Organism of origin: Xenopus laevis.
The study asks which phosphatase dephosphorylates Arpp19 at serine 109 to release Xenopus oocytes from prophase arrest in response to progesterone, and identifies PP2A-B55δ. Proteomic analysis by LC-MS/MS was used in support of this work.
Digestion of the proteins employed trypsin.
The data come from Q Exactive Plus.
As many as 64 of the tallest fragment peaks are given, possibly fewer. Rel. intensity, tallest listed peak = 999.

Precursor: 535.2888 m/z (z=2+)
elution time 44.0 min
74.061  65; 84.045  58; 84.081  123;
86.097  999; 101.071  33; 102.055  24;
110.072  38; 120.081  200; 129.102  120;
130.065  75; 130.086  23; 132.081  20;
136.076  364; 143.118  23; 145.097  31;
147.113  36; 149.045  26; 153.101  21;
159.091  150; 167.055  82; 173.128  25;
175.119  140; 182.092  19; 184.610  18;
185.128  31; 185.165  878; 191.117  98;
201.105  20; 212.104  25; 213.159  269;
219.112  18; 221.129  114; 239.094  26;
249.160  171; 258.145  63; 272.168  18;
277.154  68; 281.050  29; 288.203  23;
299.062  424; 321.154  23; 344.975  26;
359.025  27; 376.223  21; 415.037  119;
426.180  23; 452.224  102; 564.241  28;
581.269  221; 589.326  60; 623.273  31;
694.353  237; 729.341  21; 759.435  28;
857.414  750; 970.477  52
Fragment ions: {"175.119": "y1", "452.224": "y3", "581.269": "y4", "694.353": "y5", "857.414": "y6", "213.159": "b2", "376.223": "b3", "321.154": "y2-NH3", "564.241": "y4-NH3", "185.165": "a2", "249.160": "internal LY-CO", "277.154": "internal LY", "84.045": "imm(E-H2O)", "86.097": "imm(L/I)", "102.055": "imm(E)", "136.076": "imm(Y)"}
Proposed sequence: VLYLENYR
Confidence: 0.50
Other candidates: VIYLENYR - 0.50